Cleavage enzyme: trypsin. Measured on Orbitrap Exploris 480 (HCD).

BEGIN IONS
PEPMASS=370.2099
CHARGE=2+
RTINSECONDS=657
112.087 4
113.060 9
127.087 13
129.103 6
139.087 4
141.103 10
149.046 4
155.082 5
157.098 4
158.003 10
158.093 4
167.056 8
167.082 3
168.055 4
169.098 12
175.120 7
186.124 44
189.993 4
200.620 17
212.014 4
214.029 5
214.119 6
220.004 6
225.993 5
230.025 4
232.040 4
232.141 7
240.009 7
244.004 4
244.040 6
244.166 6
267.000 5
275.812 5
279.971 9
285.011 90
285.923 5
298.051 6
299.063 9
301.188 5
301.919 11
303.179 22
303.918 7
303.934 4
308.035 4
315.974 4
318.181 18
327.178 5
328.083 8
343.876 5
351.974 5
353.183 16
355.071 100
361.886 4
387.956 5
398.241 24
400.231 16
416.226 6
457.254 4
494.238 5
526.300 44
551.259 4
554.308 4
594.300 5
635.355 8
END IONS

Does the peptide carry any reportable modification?
No reportable modification.

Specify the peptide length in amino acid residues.
Number of residues: 8.

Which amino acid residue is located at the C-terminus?
That is lysine (K).

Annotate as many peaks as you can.
ion	m/z
y2	244.166
y3	301.188
y4	398.241
y6	526.300
b2	214.119
y1-H2O	129.103
a2	186.124

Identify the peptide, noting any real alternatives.
NVGAPGPK
Confidence: fairly confident, 95%
Not ruled out: none